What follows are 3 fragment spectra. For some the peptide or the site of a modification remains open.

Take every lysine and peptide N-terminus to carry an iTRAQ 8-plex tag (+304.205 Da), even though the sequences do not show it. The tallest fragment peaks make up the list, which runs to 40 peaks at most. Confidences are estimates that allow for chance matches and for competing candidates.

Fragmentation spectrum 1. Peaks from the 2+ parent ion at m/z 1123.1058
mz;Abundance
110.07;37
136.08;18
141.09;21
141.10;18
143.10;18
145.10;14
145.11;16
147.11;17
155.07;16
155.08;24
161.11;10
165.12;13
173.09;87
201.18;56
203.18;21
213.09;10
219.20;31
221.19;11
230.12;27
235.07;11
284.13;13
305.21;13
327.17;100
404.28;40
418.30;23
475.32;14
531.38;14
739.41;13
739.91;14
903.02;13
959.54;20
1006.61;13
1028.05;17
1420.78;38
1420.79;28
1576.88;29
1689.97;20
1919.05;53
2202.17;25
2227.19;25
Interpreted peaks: {"173.09": "y2 +GP", "230.12": "y3 +G", "327.17": "y4 +P", "418.30": "b1 +L", "155.08": "y2-H2O", "1028.05": "b17-NH3 2+", "305.21": "tag ion"}
Putative IDs:
1. LWPVACALFRPGQSSPGGP isolated at M+1 (about even)
Neutral mass: 2244.197 Da (M+1 peak)

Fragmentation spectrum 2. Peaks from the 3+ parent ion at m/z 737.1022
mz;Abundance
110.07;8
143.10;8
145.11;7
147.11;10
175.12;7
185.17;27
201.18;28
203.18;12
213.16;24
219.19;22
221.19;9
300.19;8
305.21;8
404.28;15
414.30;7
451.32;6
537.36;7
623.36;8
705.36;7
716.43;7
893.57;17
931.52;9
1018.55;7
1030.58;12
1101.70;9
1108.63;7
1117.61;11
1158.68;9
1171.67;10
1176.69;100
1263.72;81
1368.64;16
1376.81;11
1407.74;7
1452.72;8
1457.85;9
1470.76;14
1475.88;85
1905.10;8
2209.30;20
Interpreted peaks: {"451.32": "y1 +K", "1108.63": "y8", "1101.70": "b4", "2209.30": "precursor", "110.07": "H immonium", "305.21": "tag ion"}
Putative IDs:
1. KQVHPDTGISSK (less likely)
Neutral mass: 2208.285 Da

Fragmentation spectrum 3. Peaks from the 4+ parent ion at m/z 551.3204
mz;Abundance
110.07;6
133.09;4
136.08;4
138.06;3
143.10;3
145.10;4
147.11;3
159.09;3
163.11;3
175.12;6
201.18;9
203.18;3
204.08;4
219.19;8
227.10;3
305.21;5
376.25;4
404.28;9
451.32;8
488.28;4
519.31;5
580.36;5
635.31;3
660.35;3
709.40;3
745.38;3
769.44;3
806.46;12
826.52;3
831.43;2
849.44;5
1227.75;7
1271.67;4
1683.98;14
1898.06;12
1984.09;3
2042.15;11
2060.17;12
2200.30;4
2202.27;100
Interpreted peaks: {"175.12": "y1 +R", "1227.75": "y8", "1683.98": "y11 +NWR", "404.28": "b1 +V", "519.31": "b2 +D", "1271.67": "b8", "2202.27": "precursor", "159.09": "W immonium", "305.21": "tag ion"}
Putative IDs:
1. VDNWRPAQPLKNR (more likely than not)
Neutral mass: 2201.252 Da

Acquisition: The sample was sourced from Homo sapiens. Digestion: trypsin. The measurements were made on Q Exactive. Where isotope peaks gave a fragment's charge, it was converted to its singly charged m/z.